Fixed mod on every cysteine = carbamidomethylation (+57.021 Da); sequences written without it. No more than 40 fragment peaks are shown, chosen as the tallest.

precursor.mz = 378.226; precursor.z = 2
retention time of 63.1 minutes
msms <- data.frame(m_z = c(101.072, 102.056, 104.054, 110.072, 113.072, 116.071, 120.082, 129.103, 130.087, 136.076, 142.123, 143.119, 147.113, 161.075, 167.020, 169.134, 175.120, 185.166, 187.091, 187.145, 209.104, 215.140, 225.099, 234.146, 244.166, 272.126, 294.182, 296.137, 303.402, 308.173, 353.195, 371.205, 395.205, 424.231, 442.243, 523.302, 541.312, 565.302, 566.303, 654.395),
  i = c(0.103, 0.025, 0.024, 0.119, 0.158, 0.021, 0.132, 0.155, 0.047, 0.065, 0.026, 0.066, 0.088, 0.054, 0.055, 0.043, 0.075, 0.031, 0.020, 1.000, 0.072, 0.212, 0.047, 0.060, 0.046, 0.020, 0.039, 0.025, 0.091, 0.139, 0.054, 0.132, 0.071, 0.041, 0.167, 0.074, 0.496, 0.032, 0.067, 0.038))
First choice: TLVAHSK (very strong)
PTMs: none
Molecular formula: C33H58N10O10
Monoisotopic mass: 754.4337 Da
Matched intensity: 72%
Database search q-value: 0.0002
From protein: Pyruvate dehydrogenase E1 component subunit beta, mitochondrial (Pdhb, Q7K5K3)
Position in protein: 234-240
Taxon: Drosophila melanogaster
Neutral mass: 754.437 Da
Termini: one end was not made by the enzyme
Matched peaks: 187.145 a2, 541.312 y5, 215.140 b2, 442.243 y4, 129.103 y1-H2O, 308.173 internal VAH, 371.205 y3, 110.072 H immonium, 147.113 y1, 523.302 y5-H2O, 209.104 internal AH, 395.205 internal VAHS, 234.146 y2, 353.195 y3-H2O, 130.087 y1-NH3, 225.099 internal HS, 424.231 y4-H2O, 654.395 y6, 296.137 internal AHS

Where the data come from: The sample originates from Drosophila melanogaster. Proteins were proteolysed with trypsin. Fragmented by HCD.